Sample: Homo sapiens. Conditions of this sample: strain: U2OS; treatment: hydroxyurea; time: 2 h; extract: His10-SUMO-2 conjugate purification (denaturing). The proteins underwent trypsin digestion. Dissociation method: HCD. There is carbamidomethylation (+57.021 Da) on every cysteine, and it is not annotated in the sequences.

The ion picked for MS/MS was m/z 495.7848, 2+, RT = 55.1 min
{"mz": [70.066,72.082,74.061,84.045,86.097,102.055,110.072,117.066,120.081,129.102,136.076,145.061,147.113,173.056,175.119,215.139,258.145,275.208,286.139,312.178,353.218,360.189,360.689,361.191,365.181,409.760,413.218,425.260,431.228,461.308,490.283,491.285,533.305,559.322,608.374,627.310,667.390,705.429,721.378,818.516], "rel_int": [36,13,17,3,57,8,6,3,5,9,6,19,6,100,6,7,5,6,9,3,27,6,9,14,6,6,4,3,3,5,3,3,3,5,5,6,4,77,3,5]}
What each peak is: y1 (147.113); y2 (275.208); y4 (461.308); y5 (608.374); y6 (705.429); y6++ (353.218); y7 (818.516); y7++ (409.760); b1 (173.056); b2 (286.139); y1-H2O (129.102); b3-H2O (365.181); a1 (145.061); a2 (258.145); int PFSV (431.228); int PFSVK (559.322); imm. P (70.066); imm. V (72.082); imm. E-H2O (84.045); imm. L/I (86.097); imm. E (102.055); imm. F (120.081)
Best candidate: [Carbamyl]-EIPFSVKK (firm)
Modifications: carbamylation on the N-terminus; Share of listed intensity explained: 79%; Backbone bonds with an ion: 6 of 7; Protein match: MYND-type zinc finger-containing chromatin reader ZMYND8 (ZMYND8, Q9ULU4); Position in protein: 327-334; Organism: Homo sapiens; Measured neutral mass: 989.555 Da; Order not fixed by the main ion series: S5-V6